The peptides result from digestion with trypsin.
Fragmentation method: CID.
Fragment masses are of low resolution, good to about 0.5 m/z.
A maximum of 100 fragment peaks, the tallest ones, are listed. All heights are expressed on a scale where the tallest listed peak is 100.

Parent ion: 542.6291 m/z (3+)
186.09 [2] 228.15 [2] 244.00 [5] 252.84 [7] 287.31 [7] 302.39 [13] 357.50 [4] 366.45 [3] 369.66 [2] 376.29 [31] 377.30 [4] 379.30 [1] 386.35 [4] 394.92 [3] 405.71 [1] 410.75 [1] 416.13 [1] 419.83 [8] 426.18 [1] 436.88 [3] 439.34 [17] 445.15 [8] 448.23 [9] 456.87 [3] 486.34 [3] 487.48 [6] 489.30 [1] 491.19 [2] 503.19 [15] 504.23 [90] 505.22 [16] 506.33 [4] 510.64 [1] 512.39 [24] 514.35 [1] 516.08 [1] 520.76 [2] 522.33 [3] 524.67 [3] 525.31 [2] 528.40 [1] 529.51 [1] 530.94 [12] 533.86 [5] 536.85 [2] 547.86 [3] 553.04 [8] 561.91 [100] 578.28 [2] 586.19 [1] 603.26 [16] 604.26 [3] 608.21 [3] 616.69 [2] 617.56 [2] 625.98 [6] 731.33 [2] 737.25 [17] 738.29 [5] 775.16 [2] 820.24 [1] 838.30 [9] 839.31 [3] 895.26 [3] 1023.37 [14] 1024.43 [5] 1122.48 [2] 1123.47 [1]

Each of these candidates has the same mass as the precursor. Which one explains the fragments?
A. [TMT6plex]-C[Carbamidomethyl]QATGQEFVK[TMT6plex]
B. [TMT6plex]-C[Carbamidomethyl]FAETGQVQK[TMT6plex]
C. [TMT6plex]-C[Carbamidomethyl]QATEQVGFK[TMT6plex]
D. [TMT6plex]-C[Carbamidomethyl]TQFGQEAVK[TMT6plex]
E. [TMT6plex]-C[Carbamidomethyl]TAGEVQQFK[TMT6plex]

B, sequence [TMT6plex]-C[Carbamidomethyl]FAETGQVQK[TMT6plex].

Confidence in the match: very strong
Marked peaks:
561.91: b8^2
504.23: y2
376.29: y1
512.39: b7^2
439.34: b6-H2O^2
737.25: b4
603.26: y3
505.22: y2 13C
503.19: b7-H2O^2
1023.37: b7
302.39: y3^2
448.23: b6^2
838.30: b5
419.83: b5^2
445.15: y6^2
1024.43: b7 13C
738.29: b4 13C
377.30: y1 13C
608.21: b3
604.26: y3 13C
895.26: b6
394.92: y5^2
839.31: b5 13C
1122.48: b8
1123.47: b8 13C